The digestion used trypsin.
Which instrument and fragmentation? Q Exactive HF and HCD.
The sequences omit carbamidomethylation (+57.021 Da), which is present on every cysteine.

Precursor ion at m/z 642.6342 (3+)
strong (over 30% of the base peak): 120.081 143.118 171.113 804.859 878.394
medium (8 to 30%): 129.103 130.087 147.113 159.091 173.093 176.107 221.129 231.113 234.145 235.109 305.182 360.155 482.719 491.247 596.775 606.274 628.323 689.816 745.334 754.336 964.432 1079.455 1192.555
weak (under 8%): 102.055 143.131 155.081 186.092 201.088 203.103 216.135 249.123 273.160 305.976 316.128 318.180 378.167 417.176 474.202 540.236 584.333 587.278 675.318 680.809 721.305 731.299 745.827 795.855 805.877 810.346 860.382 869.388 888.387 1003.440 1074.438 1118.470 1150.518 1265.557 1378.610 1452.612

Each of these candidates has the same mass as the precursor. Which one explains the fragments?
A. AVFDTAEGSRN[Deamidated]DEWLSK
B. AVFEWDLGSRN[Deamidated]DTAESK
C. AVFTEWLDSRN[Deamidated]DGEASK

Candidate C: AVFTEWLDSRN[Deamidated]DGEASK.

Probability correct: 99%
Peak annotations: 147.113: y1; 234.145: y2; 305.182: y3; 491.247: y5; 606.274: y6; 721.305: y7; 964.432: y9; 482.719: y9 2+; 1079.455: y10; 540.236: y10 2+; 1192.555: y11; 596.775: y11 2+; 1378.610: y12; 689.816: y12 2+; 754.336: y13 2+; 804.859: y14 2+; 878.394: y15 2+; 171.113: b2; 318.180: b3; 129.103: y1-H2O; 130.087: y1-NH3; 216.135: y2-H2O; 860.382: y8-NH3; 474.202: y9-NH3 2+; 680.809: y12-H2O 2+; 745.334: y13-H2O 2+; 745.827: y13-NH3 2+; 795.855: y14-H2O 2+; 869.388: y15-H2O 2+; 143.118: a2; 173.093: internal-EA-CO; 201.088: internal-EA; 221.129: internal-FT-CO; 231.113: internal-FT-H2O; 249.123: internal-FT; 316.128: internal-EW; 360.155: internal-FTE-H2O; 378.167: internal-FTE; 417.176: internal-TEW; 102.055: imm(E); 120.081: imm(F); 159.091: imm(W)